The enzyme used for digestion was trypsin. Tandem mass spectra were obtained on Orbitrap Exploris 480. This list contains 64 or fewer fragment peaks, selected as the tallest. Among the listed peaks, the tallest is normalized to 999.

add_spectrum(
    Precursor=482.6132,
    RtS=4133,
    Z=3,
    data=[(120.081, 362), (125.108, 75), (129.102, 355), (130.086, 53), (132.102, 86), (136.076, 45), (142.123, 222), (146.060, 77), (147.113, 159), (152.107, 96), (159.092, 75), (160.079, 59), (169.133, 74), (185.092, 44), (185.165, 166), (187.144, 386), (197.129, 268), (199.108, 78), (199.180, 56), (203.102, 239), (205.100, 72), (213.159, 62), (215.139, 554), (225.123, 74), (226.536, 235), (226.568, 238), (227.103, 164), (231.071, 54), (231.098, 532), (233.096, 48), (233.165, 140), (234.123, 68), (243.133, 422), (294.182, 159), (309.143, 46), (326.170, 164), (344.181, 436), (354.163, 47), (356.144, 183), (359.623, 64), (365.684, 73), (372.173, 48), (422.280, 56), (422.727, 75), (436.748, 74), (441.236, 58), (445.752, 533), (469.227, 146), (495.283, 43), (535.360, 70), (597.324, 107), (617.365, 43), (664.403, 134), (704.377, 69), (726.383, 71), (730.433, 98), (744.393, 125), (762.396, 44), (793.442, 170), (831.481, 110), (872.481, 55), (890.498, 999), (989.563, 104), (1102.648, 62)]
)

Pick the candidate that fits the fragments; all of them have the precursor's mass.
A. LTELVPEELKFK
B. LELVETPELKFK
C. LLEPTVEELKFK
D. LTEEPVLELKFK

The peptide is LTELVPEELKFK (A). The b and y ion matches total 13 for A, 6 for B, 6 for C and 8 for D.

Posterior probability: 99%
Fragment matches: 120.081 Imm-F, 129.102 y1-H2O, 130.086 y1-NH3, 147.113 y1, 185.165 internal LV-CO, 187.144 a2, 197.129 b2-H2O, 199.108 internal PE-CO, 203.102 internal TE-CO, 213.159 internal LV, 215.139 b2, 225.123 internal EL-H2O, 227.103 internal PE, 231.098 internal TE, 243.133 internal EL, 294.182 y2, 326.170 b3-H2O, 344.181 b3, 356.144 internal PEE, 422.280 y3, 436.748 y7-H2O^2, 445.752 y7^2, 469.227 internal PEEL, 495.283 y8^2, 535.360 y4, 597.324 internal PEELK, 664.403 y5, 744.393 internal PEELKF, 793.442 y6, 872.481 y7-H2O, 890.498 y7, 989.563 y8, 1102.648 y9